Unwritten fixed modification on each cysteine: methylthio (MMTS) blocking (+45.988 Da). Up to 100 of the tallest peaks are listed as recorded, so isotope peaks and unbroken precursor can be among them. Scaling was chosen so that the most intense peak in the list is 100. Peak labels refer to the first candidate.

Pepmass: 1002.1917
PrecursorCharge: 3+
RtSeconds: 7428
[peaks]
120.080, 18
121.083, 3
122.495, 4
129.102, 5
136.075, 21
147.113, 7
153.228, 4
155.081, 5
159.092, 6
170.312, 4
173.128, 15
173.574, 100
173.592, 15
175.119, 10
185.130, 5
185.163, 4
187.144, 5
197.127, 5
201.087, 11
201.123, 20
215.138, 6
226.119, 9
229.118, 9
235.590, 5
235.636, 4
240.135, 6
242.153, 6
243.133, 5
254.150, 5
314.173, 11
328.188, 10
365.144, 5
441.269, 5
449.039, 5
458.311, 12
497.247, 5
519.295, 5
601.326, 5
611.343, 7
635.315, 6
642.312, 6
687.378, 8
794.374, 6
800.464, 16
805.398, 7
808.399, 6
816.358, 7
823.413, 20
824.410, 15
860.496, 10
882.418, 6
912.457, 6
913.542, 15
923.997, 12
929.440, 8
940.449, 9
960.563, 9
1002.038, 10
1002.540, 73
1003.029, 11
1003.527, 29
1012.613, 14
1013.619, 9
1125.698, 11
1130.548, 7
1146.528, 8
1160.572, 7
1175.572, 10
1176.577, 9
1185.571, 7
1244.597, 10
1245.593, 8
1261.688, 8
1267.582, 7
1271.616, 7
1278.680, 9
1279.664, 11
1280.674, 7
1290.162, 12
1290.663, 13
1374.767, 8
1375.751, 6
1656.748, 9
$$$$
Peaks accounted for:
mz,ion
136.075,Y immonium
120.080,F immonium
800.464,y7
913.542,y8
1012.613,y9
458.311,y4
1125.698,y10
1244.597,b11
175.119,y1
1013.619,y9 13C
940.449,b17^2
1245.593,b11 13C
687.378,y6
816.358,b7
121.083,F immonium 13C
Assignment: FSDSHELSELVYSASNLLVLLNDGILR, 0.90
Mods: none
Formula: C134H214N34O44
Calculated mass: 3003.5553 Da
Share of listed intensity explained: 19%
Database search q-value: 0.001
Source protein: Peroxisomal membrane protein PEX16 (Pex16, Q91XC9)
Protein positions: 40-66
Organism: Mus musculus
Stretches of unproven order: F1-L7, S8-V11, Y12-L17, N22-D23, G24-L26

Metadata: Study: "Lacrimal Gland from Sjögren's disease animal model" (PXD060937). organism=Mus musculus. Protease used: trypsin. Fragment spectra were generated by HCD and measured on Orbitrap Fusion ETD.